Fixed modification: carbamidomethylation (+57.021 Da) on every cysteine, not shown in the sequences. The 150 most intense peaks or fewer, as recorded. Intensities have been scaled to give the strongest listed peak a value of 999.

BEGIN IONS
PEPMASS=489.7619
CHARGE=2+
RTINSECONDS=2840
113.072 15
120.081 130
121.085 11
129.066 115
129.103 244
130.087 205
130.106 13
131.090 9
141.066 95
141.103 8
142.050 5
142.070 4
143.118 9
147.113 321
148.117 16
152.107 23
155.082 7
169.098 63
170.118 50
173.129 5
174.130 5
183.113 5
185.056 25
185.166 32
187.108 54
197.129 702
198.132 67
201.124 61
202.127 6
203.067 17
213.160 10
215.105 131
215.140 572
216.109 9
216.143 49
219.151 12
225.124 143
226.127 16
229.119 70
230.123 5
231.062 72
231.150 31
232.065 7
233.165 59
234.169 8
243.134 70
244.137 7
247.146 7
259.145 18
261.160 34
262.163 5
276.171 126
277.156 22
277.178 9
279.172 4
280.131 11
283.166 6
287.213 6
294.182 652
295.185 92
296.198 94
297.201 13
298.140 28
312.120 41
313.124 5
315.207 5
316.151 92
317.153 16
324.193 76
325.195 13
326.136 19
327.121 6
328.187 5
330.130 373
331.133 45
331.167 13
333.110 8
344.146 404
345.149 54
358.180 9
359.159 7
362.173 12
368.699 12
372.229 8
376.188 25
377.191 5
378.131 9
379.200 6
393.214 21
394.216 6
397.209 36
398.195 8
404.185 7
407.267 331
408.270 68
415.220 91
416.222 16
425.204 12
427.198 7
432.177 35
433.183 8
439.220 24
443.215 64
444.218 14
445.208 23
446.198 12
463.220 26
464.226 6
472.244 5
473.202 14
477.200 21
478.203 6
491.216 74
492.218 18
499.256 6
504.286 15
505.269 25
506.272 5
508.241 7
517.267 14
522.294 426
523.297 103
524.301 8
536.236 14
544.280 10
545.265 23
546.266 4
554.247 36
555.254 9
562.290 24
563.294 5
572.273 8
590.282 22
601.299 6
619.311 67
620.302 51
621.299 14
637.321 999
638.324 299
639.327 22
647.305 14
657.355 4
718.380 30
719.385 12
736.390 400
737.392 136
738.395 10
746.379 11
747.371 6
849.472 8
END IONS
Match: ELVDDLFK [0.99]
Calculated monoisotopic mass: 977.5070 Da | Intensity explained: 76% | Backbone bonds with an ion: 7 of 7 | From protein: NSFL1 cofactor p47 (NSFL1C, Q9UNZ2) | Location: 117-124 | Taxon: Homo sapiens | Residues whose order the peaks leave open: none
Ion assignments: y1 147.113 | y2 294.182 | y3 407.267 | y4 522.294 | y5 637.321 | y6 736.390 | y6^2+ 368.699 | y7 849.472 | b2 243.134 | y1-H2O 129.103 | y1-NH3 130.087 | y2-H2O 276.171 | y2-NH3 277.156 | y4-H2O 504.286 | y4-NH3 505.269 | y5-H2O 619.311 | y6-H2O 718.380 | b2-H2O 225.124 | b3-H2O 324.193 | b4-H2O 439.220 | b5-H2O 554.247 | a2 215.140 | LV-CO internal 185.166 | VD-CO internal 187.108 | DL-CO internal 201.124 | DD-CO internal 203.067 | LV internal 213.160 | VD internal 215.105 | DL internal 229.119 | DD internal 231.062 | LF-CO internal 233.165 | LF internal 261.160 | LVD internal 328.187 | VDD internal 330.130 | DDL internal 344.146 | DLF internal 376.188 | LVDD internal 443.215 | DDLF internal 491.216 | imm(F) 120.081 | imm(F) 13C 121.085 | y1-H2O 13C 130.106 | y1-NH3 13C 131.090 | y1 13C 148.117 | DL-CO internal 13C 202.127 | VD internal 13C 216.109 | a2 13C 216.143 | b2-H2O 13C 226.127 | DL internal 13C 230.123 | DD internal 13C 232.065 | LF-CO internal 13C 234.169 | b2 13C 244.137 | LF internal 13C 262.163 | y2 13C 295.185 | b3-H2O 13C 325.195 | VDD internal 13C 331.133 | DDL internal 13C 345.149 | DLF internal 13C 377.191 | y3 13C 408.270 | LVDD internal 13C 444.218 | DDLF internal 13C 492.218 | y4-NH3 13C 506.272 | y4 13C 523.297 | y4 13C2 524.301 | b5-H2O 13C 555.254 | y5 13C 638.324 | y5 13C2 639.327 | y6-H2O 13C 719.385 | y6 13C 737.392 | y6 13C2 738.395

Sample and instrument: The sample was prepared from Homo sapiens. Fragmentation was done with HCD.